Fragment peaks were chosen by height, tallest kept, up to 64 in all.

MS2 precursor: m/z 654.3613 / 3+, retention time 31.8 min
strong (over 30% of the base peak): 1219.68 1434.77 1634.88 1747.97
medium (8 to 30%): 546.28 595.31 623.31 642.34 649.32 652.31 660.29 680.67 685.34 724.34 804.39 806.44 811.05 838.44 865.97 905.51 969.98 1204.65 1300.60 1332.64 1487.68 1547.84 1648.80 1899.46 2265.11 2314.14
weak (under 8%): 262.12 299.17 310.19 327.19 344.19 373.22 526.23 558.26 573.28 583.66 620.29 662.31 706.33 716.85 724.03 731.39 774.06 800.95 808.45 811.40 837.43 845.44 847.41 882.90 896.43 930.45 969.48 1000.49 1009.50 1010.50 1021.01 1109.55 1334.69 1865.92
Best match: NVLSLTNKGEVFNELVGK - highly likely, 90%
Mods: none
Molecular formula: C87H145N23O28
Matched intensity: 42%
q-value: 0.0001
Measured neutral mass: 1960.062 Da
Order not shown by the fragments: N1-V2, T6-N7, K8-E10, F12-K18
Marked peaks:
y7 806.44
y8 905.51
y11 1219.68
y13 1434.77
y14 1547.84
y15 1634.88
y16 1747.97
y6-NH3 642.34
y16-NH3^2 865.97

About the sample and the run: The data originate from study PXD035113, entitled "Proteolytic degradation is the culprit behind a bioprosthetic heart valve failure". Organism(s): Homo sapiens. The protease used was trypsin. Instrument used: maXis.